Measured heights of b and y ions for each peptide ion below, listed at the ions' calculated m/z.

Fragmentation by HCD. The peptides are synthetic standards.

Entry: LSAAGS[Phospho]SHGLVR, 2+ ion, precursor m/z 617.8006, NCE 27
<pre>
175.12=0.340 "y1+"
201.12=0.370 "b2+"
272.16=0.190 "b3+"
274.19=0.210 "y2+"
343.20=0.240 "b4+"
444.29=0.360 "y4+"
482.22=0.420 "y9++"
517.74=1.000 "y10++"
561.26=0.880 "y11++"
581.35=0.360 "y5+"
668.38=0.340 "y6+"
835.38=0.120 "y7+"
892.40=0.390 "y8+"
961.41=0.090 "b10+"
963.44=0.320 "y9+"
1034.48=0.290 "y10+"
</pre>

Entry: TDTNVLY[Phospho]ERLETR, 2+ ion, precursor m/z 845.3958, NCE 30
<pre>
175.12=0.190 "y1+"
217.08=0.090 "b2+"
276.17=0.450 "y2+"
432.17=0.090 "b4+"
531.24=0.110 "b5+"
674.39=0.060 "y5+"
686.83=0.070 "y10++"
737.36=1.000 "y11++"
1046.47=0.220 "y7+"
1159.55=0.330 "y8+"
1258.62=0.060 "y9+"
1414.62=0.070 "b11+"
</pre>

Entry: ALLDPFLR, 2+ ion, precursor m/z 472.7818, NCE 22
<pre>
175.12=0.020 "y1+"
185.13=0.680 "b2+"
266.67=0.160 "y4++"
298.21=0.140 "b3+"
380.72=0.110 "y6++"
413.24=0.180 "b4+"
437.26=0.070 "y7++"
532.32=0.720 "y4+"
647.35=0.570 "y5+"
760.44=1.000 "y6+"
770.44=0.010 "b7+"
</pre>

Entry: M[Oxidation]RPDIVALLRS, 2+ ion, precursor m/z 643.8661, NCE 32
<pre>
106.05=0.046 "y1+"
262.15=0.046 "y2+"
304.14=0.200 "b2+"
364.69=0.046 "b6++"
375.24=0.031 "y3+"
400.21=0.046 "b7++"
488.32=0.046 "y4+"
492.30=0.169 "y9++"
516.22=0.292 "b4+"
559.36=0.354 "y5+"
570.35=0.092 "y10++"
591.34=0.261 "b10++"
629.31=0.046 "b5+"
658.42=0.185 "y6+"
728.38=0.062 "b6+"
771.51=0.738 "y7+"
799.41=0.185 "b7+"
886.54=0.077 "y8+"
912.50=0.169 "b8+"
983.59=1.000 "y9+"
1025.58=0.046 "b9+"
</pre>

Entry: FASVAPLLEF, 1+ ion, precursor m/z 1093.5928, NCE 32
<pre>
166.09=0.080 "y1+"
219.11=0.420 "b2+"
295.13=0.120 "y2+"
306.14=0.380 "b3+"
405.21=0.100 "b4+"
408.21=0.250 "y3+"
476.25=0.090 "b5+"
521.30=0.090 "y4+"
573.30=0.050 "b6+"
618.35=1.000 "y5+"
686.39=0.040 "b7+"
689.39=0.160 "y6+"
928.51=0.050 "b9+"
946.52=0.290 "y9+"
</pre>

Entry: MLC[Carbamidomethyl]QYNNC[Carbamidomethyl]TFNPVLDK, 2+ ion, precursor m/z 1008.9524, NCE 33
<pre>
147.11=0.140 "y1+"
245.13=0.190 "b2+"
262.14=0.350 "y2+"
375.22=0.490 "y3+"
405.16=0.300 "b3+"
474.29=0.070 "y4+"
533.22=0.100 "b4+"
571.34=1.000 "y5+"
685.39=0.340 "y6+"
696.28=0.060 "b5+"
832.46=0.120 "y7+"
933.50=0.160 "y8+"
1093.53=0.210 "y9+"
1207.58=0.170 "y10+"
1321.62=0.270 "y11+"
1484.68=0.150 "y12+"
1612.74=0.020 "y13+"
</pre>

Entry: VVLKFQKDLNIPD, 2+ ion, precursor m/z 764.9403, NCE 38
<pre>
199.14=0.320 "b2+"
231.10=1.000 "y2+"
312.23=0.040 "b3+"
344.18=0.030 "y3+"
440.32=0.030 "b4+"
479.79=0.020 "b8++"
587.39=0.070 "b5+"
593.35=0.020 "b10++"
715.45=0.050 "b6+"
814.43=0.020 "y7+"
958.57=0.030 "b8+"
1071.66=0.020 "b9+"
1185.70=0.040 "b10+"
1298.78=0.020 "b11+"
</pre>